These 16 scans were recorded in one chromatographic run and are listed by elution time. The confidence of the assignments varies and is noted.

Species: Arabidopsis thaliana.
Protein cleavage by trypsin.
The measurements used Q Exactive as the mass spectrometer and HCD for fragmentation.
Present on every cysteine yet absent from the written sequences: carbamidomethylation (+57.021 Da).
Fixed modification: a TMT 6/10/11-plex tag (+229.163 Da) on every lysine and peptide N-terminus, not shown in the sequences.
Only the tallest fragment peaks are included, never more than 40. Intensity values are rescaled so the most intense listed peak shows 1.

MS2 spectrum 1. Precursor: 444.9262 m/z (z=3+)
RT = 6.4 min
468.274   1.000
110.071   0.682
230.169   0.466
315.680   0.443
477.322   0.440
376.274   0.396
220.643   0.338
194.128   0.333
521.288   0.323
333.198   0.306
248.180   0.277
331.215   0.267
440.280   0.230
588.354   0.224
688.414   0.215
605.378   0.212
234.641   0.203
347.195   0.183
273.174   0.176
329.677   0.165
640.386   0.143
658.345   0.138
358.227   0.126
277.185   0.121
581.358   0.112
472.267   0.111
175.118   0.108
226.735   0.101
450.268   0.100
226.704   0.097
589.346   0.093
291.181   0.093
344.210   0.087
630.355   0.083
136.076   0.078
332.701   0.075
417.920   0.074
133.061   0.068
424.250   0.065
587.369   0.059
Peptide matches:
- THIM[+15.9949]QTK	secure, 99%
Mods: oxidation on M4
Bond coverage: 6 of 6
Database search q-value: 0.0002
From protein: AP-2 complex subunit mu (AP2M, O23140)
Position in protein: 37-43
Ions assigned: 376.274 is y1 | 477.322 is y2 | 605.378 is y3 | 331.215 is b1 | 468.274 is b2 | 234.641 is b2++ | 581.358 is b3 | 291.181 is b3++ | 587.369 is y3-H2O | 588.354 is y3-NH3 | 688.414 is y4-CH4SO | 424.250 is y5-H2O++ | 450.268 is b2-H2O | 440.280 is a2 | 110.071 is imm H | 230.169 is intact tag

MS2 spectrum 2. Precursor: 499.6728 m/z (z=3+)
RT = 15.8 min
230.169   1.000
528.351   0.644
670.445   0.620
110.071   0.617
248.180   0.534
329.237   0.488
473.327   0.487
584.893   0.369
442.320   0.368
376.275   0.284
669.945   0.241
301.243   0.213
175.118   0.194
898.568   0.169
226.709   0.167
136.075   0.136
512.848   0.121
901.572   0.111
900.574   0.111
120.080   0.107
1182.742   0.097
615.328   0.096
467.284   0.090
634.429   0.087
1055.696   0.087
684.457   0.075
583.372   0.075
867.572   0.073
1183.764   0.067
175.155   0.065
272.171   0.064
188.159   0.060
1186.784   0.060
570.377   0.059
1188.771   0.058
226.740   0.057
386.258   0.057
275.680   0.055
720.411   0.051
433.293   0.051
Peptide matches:
- VLPQKPK	secure, 99%
Mods: only the fixed ones
Bond coverage: 4 of 6
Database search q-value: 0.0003
Ions assigned: 376.275 is y1 | 473.327 is y2 | 1055.696 is y5 | 528.351 is y5++ | 584.893 is y6++ | 329.237 is b1 | 442.320 is b2 | 512.848 is b5++ | 301.243 is a1 | 583.372 is int. PQK | 230.169 is intact tag

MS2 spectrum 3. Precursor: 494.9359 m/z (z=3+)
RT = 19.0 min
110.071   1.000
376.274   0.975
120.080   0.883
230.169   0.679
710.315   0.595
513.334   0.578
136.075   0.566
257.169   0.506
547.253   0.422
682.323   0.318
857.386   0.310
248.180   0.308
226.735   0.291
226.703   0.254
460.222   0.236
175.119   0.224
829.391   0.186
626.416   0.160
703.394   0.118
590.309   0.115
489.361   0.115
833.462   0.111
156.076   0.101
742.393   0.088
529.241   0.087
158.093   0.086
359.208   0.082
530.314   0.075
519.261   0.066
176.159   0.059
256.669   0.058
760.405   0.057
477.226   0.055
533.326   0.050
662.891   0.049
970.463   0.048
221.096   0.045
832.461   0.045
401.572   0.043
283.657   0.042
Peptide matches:
- DDSYFLHK	secure, 99%
Mods: only the fixed ones
Bond coverage: 6 of 7
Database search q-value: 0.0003
Ions assigned: 376.274 is y1 | 513.334 is y2 | 257.169 is y2++ | 626.416 is y3 | 460.222 is b2 | 547.253 is b3 | 710.315 is b4 | 857.386 is b5 | 970.463 is b6 | 529.241 is b3-H2O | 519.261 is a3 | 682.323 is a4 | 829.391 is a5 | 110.071 is imm H | 120.080 is imm F | 136.075 is imm Y | 230.169 is intact tag

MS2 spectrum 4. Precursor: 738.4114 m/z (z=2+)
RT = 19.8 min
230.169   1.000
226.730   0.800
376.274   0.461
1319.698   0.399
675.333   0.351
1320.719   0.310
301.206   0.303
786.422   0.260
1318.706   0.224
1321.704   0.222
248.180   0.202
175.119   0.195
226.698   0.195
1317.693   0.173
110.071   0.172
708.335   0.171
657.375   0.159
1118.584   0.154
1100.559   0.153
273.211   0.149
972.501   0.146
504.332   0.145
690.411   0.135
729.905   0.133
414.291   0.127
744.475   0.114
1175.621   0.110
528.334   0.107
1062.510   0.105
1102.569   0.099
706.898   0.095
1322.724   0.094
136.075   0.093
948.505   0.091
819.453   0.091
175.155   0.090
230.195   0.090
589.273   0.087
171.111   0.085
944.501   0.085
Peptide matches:
- ALNEEWQK	secure, 99%
Mods: only the fixed ones
Bond coverage: 7 of 7
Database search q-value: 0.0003
Ions assigned: 376.274 is y1 | 504.332 is y2 | 690.411 is y3 | 819.453 is y4 | 948.505 is y5 | 1175.621 is y7 | 301.206 is b1 | 414.291 is b2 | 528.334 is b3 | 657.375 is b4 | 786.422 is b5 | 972.501 is b6 | 1100.559 is b7 | 273.211 is a1 | 944.501 is a6 | 729.905 is precursor-NH3++ | 230.169 is intact tag

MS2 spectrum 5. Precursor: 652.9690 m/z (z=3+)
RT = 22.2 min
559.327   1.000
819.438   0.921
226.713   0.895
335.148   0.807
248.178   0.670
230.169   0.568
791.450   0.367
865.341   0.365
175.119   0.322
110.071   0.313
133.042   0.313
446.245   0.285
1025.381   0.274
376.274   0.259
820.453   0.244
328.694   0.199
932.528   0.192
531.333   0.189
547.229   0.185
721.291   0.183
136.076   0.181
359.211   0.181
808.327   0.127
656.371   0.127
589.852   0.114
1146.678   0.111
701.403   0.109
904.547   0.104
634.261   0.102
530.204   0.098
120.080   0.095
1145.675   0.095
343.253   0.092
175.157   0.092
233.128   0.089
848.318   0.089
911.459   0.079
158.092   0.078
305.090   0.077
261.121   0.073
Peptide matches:
- ESLPYLCGSSSPDCR	secure, 99%
Mods: only the fixed ones
Bond coverage: 13 of 14
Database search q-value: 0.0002
Ions assigned: 175.119 is y1 | 335.148 is y2 | 547.229 is y4 | 634.261 is y5 | 721.291 is y6 | 808.327 is y7 | 865.341 is y8 | 1025.381 is y9 | 359.211 is b1 | 446.245 is b2 | 559.327 is b3 | 656.371 is b4 | 819.438 is b5 | 932.528 is b6 | 158.092 is y1-NH3 | 530.204 is y4-NH3 | 848.318 is y8-NH3 | 531.333 is a3 | 791.450 is a5 | 233.128 is int. PY-CO | 261.121 is int. PY | 305.090 is int. CGS | 133.042 is imm C(cam) | 136.076 is imm Y | 230.169 is intact tag | 820.453 is b5 13C

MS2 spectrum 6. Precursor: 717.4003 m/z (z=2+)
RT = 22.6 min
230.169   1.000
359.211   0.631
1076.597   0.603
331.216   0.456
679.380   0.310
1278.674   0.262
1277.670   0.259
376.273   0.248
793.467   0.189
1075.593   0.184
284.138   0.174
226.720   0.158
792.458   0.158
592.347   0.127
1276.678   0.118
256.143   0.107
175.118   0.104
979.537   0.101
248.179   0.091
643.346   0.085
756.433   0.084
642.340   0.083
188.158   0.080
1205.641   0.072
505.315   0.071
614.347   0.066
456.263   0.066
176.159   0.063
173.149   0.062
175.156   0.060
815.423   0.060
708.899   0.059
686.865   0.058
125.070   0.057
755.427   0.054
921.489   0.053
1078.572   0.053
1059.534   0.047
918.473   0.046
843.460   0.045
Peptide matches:
- EPWLSSEK	secure, 99%
Mods: only the fixed ones
Bond coverage: 7 of 7
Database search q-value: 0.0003
Ions assigned: 376.273 is y1 | 505.315 is y2 | 592.347 is y3 | 679.380 is y4 | 792.458 is y5 | 1075.593 is y7 | 359.211 is b1 | 456.263 is b2 | 642.340 is b3 | 755.427 is b4 | 331.216 is a1 | 614.347 is a3 | 230.169 is intact tag

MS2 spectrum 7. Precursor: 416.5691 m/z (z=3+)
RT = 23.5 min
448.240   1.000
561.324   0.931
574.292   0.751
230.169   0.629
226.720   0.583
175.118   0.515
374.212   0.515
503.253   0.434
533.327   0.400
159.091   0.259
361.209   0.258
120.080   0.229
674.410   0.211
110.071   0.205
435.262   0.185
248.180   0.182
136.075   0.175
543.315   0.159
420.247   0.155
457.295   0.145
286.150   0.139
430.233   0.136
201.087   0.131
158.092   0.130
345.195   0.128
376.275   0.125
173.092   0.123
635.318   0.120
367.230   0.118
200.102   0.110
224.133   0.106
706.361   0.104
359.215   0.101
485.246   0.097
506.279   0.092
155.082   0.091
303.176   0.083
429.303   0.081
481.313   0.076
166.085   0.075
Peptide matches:
- MSLLAEAQR	secure, 99%
Mods: only the fixed ones
Bond coverage: 8 of 8
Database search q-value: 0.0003
Ions assigned: 175.118 is y1 | 303.176 is y2 | 374.212 is y3 | 503.253 is y4 | 574.292 is y5 | 361.209 is b1 | 448.240 is b2 | 561.324 is b3 | 674.410 is b4 | 158.092 is y1-NH3 | 286.150 is y2-NH3 | 485.246 is y4-H2O | 430.233 is b2-H2O | 543.315 is b3-H2O | 420.247 is a2 | 533.327 is a3 | 173.092 is int. AE-CO | 200.102 is int. AQ | 201.087 is int. AE | 230.169 is intact tag

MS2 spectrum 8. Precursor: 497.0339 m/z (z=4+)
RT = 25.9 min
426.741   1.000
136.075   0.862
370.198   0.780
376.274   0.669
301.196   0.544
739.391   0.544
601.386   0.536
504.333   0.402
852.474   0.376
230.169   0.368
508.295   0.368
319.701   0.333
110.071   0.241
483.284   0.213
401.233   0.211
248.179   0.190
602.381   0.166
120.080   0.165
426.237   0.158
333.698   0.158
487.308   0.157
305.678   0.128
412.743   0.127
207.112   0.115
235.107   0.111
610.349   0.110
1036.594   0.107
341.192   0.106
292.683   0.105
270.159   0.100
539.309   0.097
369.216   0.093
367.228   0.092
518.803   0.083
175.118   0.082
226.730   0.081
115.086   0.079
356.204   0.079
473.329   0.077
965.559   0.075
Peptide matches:
- HTAAELLAYANPQK	secure, 99%
Mods: only the fixed ones
Bond coverage: 10 of 13
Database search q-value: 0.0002
Ions assigned: 376.274 is y1 | 504.333 is y2 | 601.386 is y3 | 301.196 is y3++ | 367.228 is b1 | 539.309 is b3 | 270.159 is b3++ | 610.349 is b4 | 305.678 is b4++ | 739.391 is b5 | 370.198 is b5++ | 852.474 is b6 | 426.741 is b6++ | 965.559 is b7 | 483.284 is b7++ | 1036.594 is b8 | 518.803 is b8++ | 487.308 is y2-NH3 | 292.683 is y3-NH3++ | 207.112 is int. AY-CO | 235.107 is int. AY | 110.071 is imm H | 136.075 is imm Y | 230.169 is intact tag | 602.381 is y3 13C

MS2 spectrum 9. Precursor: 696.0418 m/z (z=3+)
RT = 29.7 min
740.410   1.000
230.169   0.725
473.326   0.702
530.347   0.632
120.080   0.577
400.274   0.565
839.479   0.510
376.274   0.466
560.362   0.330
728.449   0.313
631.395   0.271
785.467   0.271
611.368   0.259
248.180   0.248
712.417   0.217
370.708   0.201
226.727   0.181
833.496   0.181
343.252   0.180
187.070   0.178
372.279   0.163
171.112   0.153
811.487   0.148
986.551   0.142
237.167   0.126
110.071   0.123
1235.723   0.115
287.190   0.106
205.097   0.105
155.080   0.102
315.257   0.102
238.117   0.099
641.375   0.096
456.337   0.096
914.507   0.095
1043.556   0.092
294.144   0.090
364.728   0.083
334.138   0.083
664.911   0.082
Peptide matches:
- GLPNEVFGEEGPTGPK	secure, 99%
Mods: only the fixed ones
Bond coverage: 13 of 15
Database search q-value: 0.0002
Ions assigned: 376.274 is y1 | 473.326 is y2 | 237.167 is y2++ | 530.347 is y3 | 631.395 is y4 | 728.449 is y5 | 364.728 is y5++ | 785.467 is y6 | 914.507 is y7 | 287.190 is b1 | 400.274 is b2 | 611.368 is b4 | 740.410 is b5 | 839.479 is b6 | 986.551 is b7 | 372.279 is a2 | 712.417 is a5 | 811.487 is a6 | 1043.556 is precursor++ | 155.080 is int. GP | 187.070 is int. GE | 205.097 is int. FG | 334.138 is int. FGE | 120.080 is imm F | 230.169 is intact tag

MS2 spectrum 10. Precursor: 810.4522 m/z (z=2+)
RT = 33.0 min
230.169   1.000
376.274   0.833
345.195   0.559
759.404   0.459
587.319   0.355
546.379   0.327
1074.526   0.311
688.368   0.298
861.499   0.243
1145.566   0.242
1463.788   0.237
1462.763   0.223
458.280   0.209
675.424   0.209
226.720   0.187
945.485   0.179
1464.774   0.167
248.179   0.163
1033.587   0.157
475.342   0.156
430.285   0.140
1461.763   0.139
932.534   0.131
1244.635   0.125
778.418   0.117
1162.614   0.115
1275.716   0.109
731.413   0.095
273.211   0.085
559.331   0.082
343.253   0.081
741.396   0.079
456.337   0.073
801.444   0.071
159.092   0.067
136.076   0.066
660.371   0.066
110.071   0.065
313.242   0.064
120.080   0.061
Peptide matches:
- DIETAWEAVK	secure, 99%
Mods: only the fixed ones
Bond coverage: 9 of 9
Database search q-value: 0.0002
Ions assigned: 376.274 is y1 | 475.342 is y2 | 546.379 is y3 | 675.424 is y4 | 861.499 is y5 | 932.534 is y6 | 1033.587 is y7 | 1162.614 is y8 | 1275.716 is y9 | 345.195 is b1 | 458.280 is b2 | 587.319 is b3 | 688.368 is b4 | 759.404 is b5 | 945.485 is b6 | 1074.526 is b7 | 1145.566 is b8 | 1244.635 is b9 | 741.396 is b5-H2O | 430.285 is a2 | 559.331 is a3 | 660.371 is a4 | 731.413 is a5 | 801.444 is precursor-H2O++ | 159.092 is imm W | 230.169 is intact tag

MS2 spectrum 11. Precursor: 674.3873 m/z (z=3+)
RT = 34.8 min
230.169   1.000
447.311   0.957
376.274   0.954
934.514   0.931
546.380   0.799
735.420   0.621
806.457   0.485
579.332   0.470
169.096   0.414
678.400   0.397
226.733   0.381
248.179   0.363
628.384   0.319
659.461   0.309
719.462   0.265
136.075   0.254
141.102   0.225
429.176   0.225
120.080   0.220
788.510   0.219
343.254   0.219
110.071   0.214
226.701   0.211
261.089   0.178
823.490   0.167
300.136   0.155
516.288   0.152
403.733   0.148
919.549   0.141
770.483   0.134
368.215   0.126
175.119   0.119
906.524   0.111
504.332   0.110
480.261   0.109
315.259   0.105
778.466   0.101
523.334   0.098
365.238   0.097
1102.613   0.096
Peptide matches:
- YSVVGAQPAMEIVAK	secure, 99%
Mods: only the fixed ones
Bond coverage: 12 of 14
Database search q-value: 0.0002
Ions assigned: 376.274 is y1 | 447.311 is y2 | 546.380 is y3 | 659.461 is y4 | 788.510 is y5 | 919.549 is y6 | 480.261 is b2 | 579.332 is b3 | 678.400 is b4 | 735.420 is b5 | 806.457 is b6 | 934.514 is b7 | 1102.613 is b9 | 365.238 is a1 | 778.466 is a6 | 906.524 is a7 | 141.102 is int. PA-CO | 169.096 is int. PA | 261.089 is int. ME | 300.136 is int. PAM | 429.176 is int. PAME | 136.075 is imm Y | 230.169 is intact tag

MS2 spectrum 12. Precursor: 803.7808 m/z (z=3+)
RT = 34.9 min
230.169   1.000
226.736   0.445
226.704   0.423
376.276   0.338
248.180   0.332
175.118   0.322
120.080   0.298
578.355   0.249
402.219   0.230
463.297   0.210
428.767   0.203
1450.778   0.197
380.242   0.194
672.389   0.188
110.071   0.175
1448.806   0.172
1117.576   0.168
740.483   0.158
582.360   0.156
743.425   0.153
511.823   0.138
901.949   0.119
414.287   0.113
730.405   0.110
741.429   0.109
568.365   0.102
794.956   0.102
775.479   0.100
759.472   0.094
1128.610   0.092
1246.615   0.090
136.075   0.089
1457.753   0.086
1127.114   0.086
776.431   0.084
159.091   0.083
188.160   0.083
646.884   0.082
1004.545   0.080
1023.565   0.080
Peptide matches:
- GDKPPPLETSWAGPMVLR	probable, 90%
Mods: only the fixed ones
Bond coverage: 8 of 17
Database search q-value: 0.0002
Ions assigned: 175.118 is y1 | 672.389 is y6 | 743.425 is y7 | 1117.576 is y10 | 1246.615 is y11 | 1004.545 is y16++ | 402.219 is b2 | 759.472 is b3 | 380.242 is b3++ | 428.767 is b4++ | 582.360 is b7++ | 646.884 is b8++ | 159.091 is imm W | 230.169 is intact tag

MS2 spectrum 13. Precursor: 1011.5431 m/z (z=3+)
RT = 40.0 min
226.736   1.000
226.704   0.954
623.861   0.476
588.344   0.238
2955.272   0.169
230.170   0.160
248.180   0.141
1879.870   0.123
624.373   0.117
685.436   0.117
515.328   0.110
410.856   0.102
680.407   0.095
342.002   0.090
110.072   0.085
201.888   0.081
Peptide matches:
- KMELSQAIVNMEQGGSADGLLQVR	uncertain, 60%
Ions assigned: 515.328 is y4 | 685.436 is y6 | 588.344 is b6++ | 623.861 is b7++ | 680.407 is b8++ | 230.170 is intact tag

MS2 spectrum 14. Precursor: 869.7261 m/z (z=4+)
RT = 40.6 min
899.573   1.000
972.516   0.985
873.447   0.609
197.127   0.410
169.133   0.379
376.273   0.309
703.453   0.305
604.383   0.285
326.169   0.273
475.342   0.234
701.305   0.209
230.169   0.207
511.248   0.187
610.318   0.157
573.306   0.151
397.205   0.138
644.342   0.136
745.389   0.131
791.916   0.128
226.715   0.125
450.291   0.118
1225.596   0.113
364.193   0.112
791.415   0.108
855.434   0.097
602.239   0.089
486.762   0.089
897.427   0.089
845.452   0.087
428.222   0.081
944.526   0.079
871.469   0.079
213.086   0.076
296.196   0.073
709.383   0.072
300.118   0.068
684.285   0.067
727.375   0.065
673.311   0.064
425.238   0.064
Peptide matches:
- EVDATQVPVEANVVPVPDSTSNVPVVEVK	probable, 90%
Mods: only the fixed ones
Bond coverage: 10 of 28
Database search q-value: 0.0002
Ions assigned: 376.273 is y1 | 475.342 is y2 | 604.383 is y3 | 703.453 is y4 | 899.573 is y6 | 450.291 is y6++ | 573.306 is b3 | 644.342 is b4 | 745.389 is b5 | 873.447 is b6 | 972.516 is b7 | 727.375 is b5-H2O | 855.434 is b6-H2O | 845.452 is a6 | 944.526 is a7 | 169.133 is int. VP-CO | 197.127 is int. VP | 213.086 is int. PD | 296.196 is int. VPV | 300.118 is int. PDS | 326.169 is int. PVE | 397.205 is int. PVEA | 425.238 is int. VPVE | 511.248 is int. PVEAN | 602.239 is int. PDSTSN | 610.318 is int. PVEANV | 230.169 is intact tag

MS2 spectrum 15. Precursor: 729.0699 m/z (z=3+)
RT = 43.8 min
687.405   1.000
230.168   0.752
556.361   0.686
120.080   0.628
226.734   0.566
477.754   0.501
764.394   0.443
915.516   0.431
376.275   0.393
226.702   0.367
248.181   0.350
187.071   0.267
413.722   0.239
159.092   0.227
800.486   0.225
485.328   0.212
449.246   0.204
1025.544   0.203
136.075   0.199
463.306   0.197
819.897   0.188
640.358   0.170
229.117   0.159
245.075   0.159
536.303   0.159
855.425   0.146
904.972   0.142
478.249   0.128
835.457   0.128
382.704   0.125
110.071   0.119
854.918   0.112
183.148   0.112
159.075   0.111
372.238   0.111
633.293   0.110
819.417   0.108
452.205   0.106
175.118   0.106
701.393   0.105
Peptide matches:
- QPNAWAGAVLLAPMCK	probable, 90%
Mods: only the fixed ones
Bond coverage: 5 of 15
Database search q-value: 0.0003
Ions assigned: 376.275 is y1 | 536.303 is y2 | 764.394 is y4 | 382.704 is y4++ | 640.358 is b4 | 1025.544 is b8 | 159.092 is imm W | 230.168 is intact tag

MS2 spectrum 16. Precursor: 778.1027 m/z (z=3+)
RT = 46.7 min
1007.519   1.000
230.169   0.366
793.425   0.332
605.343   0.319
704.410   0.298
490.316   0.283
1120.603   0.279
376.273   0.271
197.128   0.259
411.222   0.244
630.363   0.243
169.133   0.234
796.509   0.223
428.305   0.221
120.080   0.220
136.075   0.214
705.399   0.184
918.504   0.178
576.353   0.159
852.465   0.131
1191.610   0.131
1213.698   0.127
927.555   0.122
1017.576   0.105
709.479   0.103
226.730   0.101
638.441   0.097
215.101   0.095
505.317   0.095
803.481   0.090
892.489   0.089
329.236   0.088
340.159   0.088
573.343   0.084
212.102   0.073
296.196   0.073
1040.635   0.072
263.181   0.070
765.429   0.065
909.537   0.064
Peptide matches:
- VVPLASMLTPNQFEAEK	secure, 99%
Mods: only the fixed ones
Bond coverage: 13 of 16
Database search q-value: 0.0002
Ions assigned: 376.273 is y1 | 505.317 is y2 | 576.353 is y3 | 705.399 is y4 | 852.465 is y5 | 1191.610 is y8 | 329.236 is b1 | 428.305 is b2 | 638.441 is b4 | 709.479 is b5 | 796.509 is b6 | 927.555 is b7 | 1040.635 is b8 | 909.537 is b7-H2O | 340.159 is int. PNQ | 120.080 is imm F | 230.169 is intact tag